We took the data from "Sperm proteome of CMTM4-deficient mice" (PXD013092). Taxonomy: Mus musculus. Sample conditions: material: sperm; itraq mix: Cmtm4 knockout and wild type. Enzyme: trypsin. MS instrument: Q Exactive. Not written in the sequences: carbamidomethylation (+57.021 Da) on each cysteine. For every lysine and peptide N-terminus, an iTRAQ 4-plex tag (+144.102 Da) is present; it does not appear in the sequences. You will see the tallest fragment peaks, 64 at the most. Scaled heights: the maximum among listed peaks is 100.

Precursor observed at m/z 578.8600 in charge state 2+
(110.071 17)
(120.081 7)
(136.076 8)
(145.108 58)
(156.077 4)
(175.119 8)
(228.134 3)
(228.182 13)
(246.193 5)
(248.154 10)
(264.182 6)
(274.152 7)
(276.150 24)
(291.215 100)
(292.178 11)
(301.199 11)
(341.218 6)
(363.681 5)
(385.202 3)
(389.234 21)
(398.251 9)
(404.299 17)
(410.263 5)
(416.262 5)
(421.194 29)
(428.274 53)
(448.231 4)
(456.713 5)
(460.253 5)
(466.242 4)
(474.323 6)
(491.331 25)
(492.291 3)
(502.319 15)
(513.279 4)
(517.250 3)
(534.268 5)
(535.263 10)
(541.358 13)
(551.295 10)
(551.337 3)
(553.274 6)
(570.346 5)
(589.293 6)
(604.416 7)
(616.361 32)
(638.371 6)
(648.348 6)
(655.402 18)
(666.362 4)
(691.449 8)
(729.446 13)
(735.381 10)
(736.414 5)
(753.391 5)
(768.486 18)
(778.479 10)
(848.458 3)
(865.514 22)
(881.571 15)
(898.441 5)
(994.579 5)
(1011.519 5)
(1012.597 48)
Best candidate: MLLNLHK
Estimated confidence: 99%
Elemental formula: C47[13C]6H93N13[15N]2O11S
Calculated monoisotopic mass: 1155.7042 Da
Precursor error: +1.1 ppm
Bonds covered: 6 of 6
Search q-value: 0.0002
Protein: 26S proteasome non-ATPase regulatory subunit 14 (Psmd14, O35593)
Residues: 216-222
Species: Mus musculus
Neutral mass: 1155.705 Da
Matched peaks:
mz,ion
291.215,y1 +K
428.274,y2 +H
541.358,y3 +L
655.402,y4 +N
768.486,y5 +L
881.571,y6 +L
276.150,b1 +M
389.234,b2 +L
502.319,b3 +L
616.361,b4 +N
729.446,b5 +L
410.263,y2-H2O
638.371,y4-NH3
248.154,a1
474.323,a3
570.346,precursor-NH3(2+)
228.134,int LN
341.218,int LLN
110.071,imm(H)
145.108,tag ion